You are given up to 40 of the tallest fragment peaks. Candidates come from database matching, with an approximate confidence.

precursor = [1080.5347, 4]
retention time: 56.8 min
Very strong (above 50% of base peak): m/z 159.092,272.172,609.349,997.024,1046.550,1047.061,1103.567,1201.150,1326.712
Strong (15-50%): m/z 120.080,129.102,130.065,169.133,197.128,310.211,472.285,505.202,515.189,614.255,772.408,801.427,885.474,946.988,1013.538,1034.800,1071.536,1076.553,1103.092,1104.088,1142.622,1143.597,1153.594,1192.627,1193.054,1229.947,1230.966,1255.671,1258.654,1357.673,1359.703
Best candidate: SDGSWVNTNNRWWEADPVLVTSYCVLALEQLYHSIPR
Reliability: 0.90
Could also be: none
Calculated monoisotopic mass: 4318.0906 Da
Precursor mass error: +4.4 ppm
Precursor neutral mass: 4318.110 Da
Assignments:
- 272.172: y2
- 472.285: y4
- 609.349: y5
- 772.408: y6
- 1013.538: y8
- 1255.671: y10
- 1326.712: y11
- 997.024: y17²⁺
- 1046.550: y18²⁺
- 1103.092: y19²⁺
- 1201.150: y21²⁺
- 1258.654: y22²⁺
- 1229.947: y31³⁺
- 1143.597: y20-H2O²⁺
- 1192.627: y21-NH3²⁺
- 515.189: b5-H2O
- 614.255: b6-H2O
- 169.133: int PV-CO
- 197.128: int PV
- 310.211: int PVL
- 159.092: imm W
- 1047.061: y18²⁺ M+1

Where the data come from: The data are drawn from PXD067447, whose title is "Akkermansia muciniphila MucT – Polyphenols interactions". Sample from Akkermansia muciniphila ATCC BAA-835. Sample conditions: strain: MucT (ATCC BAA-835); material: cells; medium: basal medium; treatment: vehicle control; time: 21 h. Enzyme: trypsin. Instrument and fragmentation method: Orbitrap Exploris 480, HCD.